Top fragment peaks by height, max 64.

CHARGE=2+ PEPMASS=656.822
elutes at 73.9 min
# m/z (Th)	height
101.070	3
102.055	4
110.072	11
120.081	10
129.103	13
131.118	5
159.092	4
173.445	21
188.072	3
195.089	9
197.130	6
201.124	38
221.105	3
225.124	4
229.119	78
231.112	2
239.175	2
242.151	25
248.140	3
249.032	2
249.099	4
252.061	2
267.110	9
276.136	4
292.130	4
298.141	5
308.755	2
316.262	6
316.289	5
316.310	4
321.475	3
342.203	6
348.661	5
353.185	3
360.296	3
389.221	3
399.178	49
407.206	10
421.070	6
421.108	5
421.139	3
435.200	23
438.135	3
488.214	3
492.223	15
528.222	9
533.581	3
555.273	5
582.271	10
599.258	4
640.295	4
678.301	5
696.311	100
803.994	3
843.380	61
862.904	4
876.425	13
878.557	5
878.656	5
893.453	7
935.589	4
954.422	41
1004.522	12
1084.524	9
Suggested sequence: VEIQFPAEHGW
Confidence in the match: firm
Mods: none | Elemental formula: C62H85N15O17 | Cleavages seen: 7 of 10 | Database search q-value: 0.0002 | Measured neutral mass: 1311.629 Da
Peak labels: 399.18: y(3), 528.22: y(4), 599.26: y(5), 696.31: y(6), 348.66: y(6)^2+, 843.38: y(7), 1084.52: y(9), 229.12: b(2), 342.20: b(3), 678.30: y(6)-H2O, 954.42: y(8)-NH3, 201.12: a(2), 195.09: int(HG), 242.15: int(IQ), 248.14: int(QF-CO), 249.10: int(EH-H2O), 267.11: int(EH), 276.14: int(QF), 298.14: int(PAE), 389.22: int(IQF), 435.20: int(PAEH), 492.22: int(PAEHG), 101.07: immonium Q, 102.06: immonium E, 110.07: immonium H, 120.08: immonium F, 159.09: immonium W

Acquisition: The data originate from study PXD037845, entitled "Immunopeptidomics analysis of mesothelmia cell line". In terms of species, the sample is from Homo sapiens. The experiment did not involve protease digestion of the sample. The mass spectrometer was Orbitrap Fusion.